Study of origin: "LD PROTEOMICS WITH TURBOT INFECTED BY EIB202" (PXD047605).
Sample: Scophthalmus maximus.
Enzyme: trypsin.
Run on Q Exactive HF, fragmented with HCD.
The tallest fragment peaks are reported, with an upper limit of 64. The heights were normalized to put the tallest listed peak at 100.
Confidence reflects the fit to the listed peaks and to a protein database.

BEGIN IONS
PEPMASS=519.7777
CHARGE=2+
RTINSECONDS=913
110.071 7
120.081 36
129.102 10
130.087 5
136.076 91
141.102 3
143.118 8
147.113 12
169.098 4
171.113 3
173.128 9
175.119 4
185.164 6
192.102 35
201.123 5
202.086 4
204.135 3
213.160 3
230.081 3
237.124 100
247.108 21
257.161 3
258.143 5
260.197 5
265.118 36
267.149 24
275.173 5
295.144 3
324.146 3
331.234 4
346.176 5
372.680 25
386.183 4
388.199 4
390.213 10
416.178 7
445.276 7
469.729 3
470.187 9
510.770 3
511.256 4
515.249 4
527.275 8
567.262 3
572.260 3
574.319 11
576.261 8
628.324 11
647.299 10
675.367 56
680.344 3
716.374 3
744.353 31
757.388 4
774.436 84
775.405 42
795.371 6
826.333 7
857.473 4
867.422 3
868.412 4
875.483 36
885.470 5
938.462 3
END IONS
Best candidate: YTVTENALK (prob. 0.99)
Modifications: none
Calculated monoisotopic mass: 1037.5393 Da
Precursor mass error: +1.5 ppm
Intensity explained: 58%
Bonds covered: 8 of 8
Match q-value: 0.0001
Precursor neutral mass: 1037.541 Da
Order taken from the database: none
Assigned peaks: 147.11 y(1); 260.20 y(2); 331.23 y(3); 445.28 y(4); 574.32 y(5); 675.37 y(6); 774.44 y(7); 875.48 y(8); 265.12 b(2); 129.10 y(1)-H2O; 130.09 y(1)-NH3; 857.47 y(8)-H2O; 247.11 b(2)-H2O; 346.18 b(3)-H2O; 576.26 b(5)-H2O; 237.12 a(2); 510.77 prec-H2O++; 173.13 internal TV-CO; 201.12 internal TV; 416.18 internal TENA; 136.08 immonium Y